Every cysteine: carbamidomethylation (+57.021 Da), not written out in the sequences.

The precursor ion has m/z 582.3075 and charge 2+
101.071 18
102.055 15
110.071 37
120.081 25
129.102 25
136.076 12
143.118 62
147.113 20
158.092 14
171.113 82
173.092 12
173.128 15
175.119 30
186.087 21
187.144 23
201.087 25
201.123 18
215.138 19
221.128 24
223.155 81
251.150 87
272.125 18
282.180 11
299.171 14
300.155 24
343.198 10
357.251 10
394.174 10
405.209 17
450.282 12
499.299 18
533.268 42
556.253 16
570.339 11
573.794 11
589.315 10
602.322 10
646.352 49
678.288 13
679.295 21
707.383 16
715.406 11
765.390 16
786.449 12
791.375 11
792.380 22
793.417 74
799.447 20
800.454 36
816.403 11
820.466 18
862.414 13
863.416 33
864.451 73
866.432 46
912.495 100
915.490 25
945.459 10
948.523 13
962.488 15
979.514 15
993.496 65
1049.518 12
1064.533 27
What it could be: {"VAEAFIQTER": "99%"}
Error: +1.9 ppm
Matched intensity: 39%
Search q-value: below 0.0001
Neutral mass: 1162.600 Da
Stretches of unproven order: T8-E9
Fragment assignments:
101.071 18 Q immonium
102.055 15 E immonium
110.071 37 ?
120.081 25 F immonium
129.102 25 ?
136.076 12 ?
143.118 62 a(2)
147.113 20 ?
158.092 14 y(1)-NH3
171.113 82 b(2)
173.092 12 ?
173.128 15 ?
175.119 30 y(1)
186.087 21 ?
187.144 23 ?
201.087 25 ?
201.123 18 ?
215.138 19 ?
221.128 24 ?
223.155 81 ?
251.150 87 ?
272.125 18 int(AEA)
282.180 11 ?
299.171 14 ?
300.155 24 b(3)
343.198 10 int(IQT)
357.251 10 ?
394.174 10 ?
405.209 17 y(3)
450.282 12 ?
499.299 18 ?
533.268 42 y(4)
556.253 16 ?
570.339 11 ?
573.794 11 precursor-NH3^2
589.315 10 ?
602.322 10 ?
646.352 49 y(5)
678.288 13 ?
679.295 21 ?
707.383 16 ?
715.406 11 ?
765.390 16 ?
786.449 12 ?
791.375 11 ?
792.380 22 ?
793.417 74 y(6)
799.447 20 ?
800.454 36 ?
816.403 11 ?
820.466 18 ?
862.414 13 ?
863.416 33 ?
864.451 73 y(7)
866.432 46 ?
912.495 100 ?
915.490 25 ?
945.459 10 ?
948.523 13 ?
962.488 15 ?
979.514 15 ?
993.496 65 y(8)
1049.518 12 ?
1064.533 27 y(9)

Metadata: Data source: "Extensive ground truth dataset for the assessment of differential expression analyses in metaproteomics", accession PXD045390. The sample was digested using trypsin. MS/MS on Orbitrap Exploris 480, fragmentation by HCD.